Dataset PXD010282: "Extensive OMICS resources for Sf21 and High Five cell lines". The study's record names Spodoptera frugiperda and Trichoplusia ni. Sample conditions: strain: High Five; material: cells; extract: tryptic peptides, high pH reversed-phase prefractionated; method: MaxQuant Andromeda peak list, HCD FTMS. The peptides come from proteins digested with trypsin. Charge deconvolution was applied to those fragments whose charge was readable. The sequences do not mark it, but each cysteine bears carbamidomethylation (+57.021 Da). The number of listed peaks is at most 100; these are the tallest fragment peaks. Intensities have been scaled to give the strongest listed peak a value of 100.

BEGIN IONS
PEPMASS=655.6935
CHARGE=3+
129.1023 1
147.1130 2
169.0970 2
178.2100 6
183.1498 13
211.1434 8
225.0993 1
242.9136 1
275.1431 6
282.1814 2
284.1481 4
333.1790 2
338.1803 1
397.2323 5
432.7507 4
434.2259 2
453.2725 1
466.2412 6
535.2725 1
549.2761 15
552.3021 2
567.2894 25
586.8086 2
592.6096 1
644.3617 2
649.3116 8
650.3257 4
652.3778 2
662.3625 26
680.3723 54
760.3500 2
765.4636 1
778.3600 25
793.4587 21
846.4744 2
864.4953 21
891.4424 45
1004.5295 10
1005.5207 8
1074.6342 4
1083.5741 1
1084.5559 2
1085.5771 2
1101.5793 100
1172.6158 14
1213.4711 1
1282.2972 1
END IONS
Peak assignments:
147.11,y1
333.18,y3
434.23,y4
535.27,y5
649.31,y6
778.36,y7
891.44,y8
1004.53,y9
1101.58,y10
1172.62,y11
586.81,y11 2+
225.10,b2
338.18,b3
466.24,b4
567.29,b5
284.15,b5 2+
680.37,b6
793.46,b7
397.23,b7 2+
864.50,b8
432.75,b8 2+
1074.63,b10
129.10,y1-H2O
760.35,y7-H2O
1083.57,y10-H2O
1084.56,y10-NH3
549.28,b5-H2O
275.14,b5-H2O 2+
662.36,b6-H2O
652.38,a6
765.46,a7
169.10,int AP
183.15,int PL-CO
211.14,int PL
282.18,int IAP
453.27,int PLLE
Possible identities:
1. HSIQTLIAPLLENTTGEK, confident
Chemical formula: C86H145N23O29; Precursor mass error: +0.4 ppm; Explained intensity: 94%; Cleavages seen: 15 of 17; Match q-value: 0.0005